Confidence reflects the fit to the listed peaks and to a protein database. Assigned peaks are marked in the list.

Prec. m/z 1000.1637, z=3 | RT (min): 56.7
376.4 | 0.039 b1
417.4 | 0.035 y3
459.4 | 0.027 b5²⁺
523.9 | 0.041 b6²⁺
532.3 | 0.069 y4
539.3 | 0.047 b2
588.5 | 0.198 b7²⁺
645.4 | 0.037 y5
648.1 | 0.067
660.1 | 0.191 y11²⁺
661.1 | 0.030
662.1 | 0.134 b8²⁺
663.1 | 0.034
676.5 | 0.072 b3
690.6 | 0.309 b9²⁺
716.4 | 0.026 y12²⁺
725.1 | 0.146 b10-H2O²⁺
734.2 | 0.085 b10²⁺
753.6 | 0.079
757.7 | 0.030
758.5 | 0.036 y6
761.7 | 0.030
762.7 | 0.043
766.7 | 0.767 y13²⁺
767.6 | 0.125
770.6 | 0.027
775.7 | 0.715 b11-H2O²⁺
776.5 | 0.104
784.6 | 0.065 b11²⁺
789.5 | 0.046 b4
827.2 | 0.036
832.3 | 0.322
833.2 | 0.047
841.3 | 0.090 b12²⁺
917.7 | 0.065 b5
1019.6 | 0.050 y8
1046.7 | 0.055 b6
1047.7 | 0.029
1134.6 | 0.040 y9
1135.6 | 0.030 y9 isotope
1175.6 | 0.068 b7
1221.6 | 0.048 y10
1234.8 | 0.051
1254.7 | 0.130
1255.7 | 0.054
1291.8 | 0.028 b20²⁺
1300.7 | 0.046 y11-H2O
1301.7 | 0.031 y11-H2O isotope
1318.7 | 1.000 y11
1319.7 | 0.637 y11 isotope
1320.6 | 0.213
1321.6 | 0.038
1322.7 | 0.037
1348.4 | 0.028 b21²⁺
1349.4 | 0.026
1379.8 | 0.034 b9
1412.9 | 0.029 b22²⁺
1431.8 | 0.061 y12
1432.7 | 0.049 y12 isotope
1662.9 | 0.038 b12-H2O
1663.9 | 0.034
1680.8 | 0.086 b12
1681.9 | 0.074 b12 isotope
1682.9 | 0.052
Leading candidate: (itraq8)-AYHLQEEFGSTLPSDNM(ox)LLDLER
Confidence: 99%
Lower-ranked matches: none
Formula: C124[13C]7H204N33[15N]O44S; Calculated monoisotopic mass: 2997.4697 Da; Precursor error: -0.1 ppm; Matched intensity: 78%

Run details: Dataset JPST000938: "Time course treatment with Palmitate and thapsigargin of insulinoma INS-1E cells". The sample is from Rattus rattus. Sample details: material: INS-1E insulinoma cells; strain: INS-1E. Digestion: trypsin. Instrument = LTQ Orbitrap Velos; fragmentation = CID. The fragment scans are low resolution (about ±0.5 m/z).